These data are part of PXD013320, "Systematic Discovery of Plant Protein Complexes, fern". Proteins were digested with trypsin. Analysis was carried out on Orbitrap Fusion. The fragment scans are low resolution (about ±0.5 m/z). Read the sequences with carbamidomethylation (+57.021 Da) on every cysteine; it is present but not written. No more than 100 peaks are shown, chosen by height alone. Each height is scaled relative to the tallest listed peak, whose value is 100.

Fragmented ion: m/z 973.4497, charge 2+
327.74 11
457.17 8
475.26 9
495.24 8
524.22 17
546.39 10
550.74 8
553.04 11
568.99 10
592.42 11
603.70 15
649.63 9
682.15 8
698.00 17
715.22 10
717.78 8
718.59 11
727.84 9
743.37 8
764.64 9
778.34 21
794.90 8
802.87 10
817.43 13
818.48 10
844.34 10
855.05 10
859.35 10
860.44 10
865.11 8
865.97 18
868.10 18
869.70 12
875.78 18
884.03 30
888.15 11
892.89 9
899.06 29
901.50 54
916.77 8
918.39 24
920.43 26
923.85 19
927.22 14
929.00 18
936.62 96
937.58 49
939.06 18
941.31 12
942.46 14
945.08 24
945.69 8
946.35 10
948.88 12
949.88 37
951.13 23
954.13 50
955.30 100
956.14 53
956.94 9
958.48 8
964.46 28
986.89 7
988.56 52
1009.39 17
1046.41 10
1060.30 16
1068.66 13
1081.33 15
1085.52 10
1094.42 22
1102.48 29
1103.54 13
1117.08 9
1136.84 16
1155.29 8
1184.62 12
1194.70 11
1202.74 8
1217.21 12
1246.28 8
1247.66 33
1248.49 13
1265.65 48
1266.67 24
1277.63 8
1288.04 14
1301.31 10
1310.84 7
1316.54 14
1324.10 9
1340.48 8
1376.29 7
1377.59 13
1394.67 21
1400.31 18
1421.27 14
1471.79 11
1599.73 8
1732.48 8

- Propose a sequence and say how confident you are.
  GYAFIEYNSPEEAQTAR - 99%

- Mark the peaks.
  y4 = 475.26, y5 +A = 546.39, y8 +PEE = 901.50, y9 +S = 988.56, y10 +N = 1102.48, y11 +Y = 1265.65, y12 +E = 1394.67, y12 2+ = 698.00, y16 2+ = 945.08, b7 = 844.34, b8 +N = 958.48, b13 = 1471.79, b14 +Q = 1599.73, y4-H2O = 457.17, y10-NH3 = 1085.52, p-H2O 2+ = 964.46, y10 13C = 1103.54, y11 13C = 1266.67

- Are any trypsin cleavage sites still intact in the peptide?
  Zero missed sites.

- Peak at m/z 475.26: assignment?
  It is y4 at m/z 475.26: the last 4 residues (QTAR), charge 1+.

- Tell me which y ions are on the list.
  y4, y5, y8, y9, y10, y11, y12 and y16.

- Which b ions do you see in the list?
  b7, b8, b13 and b14.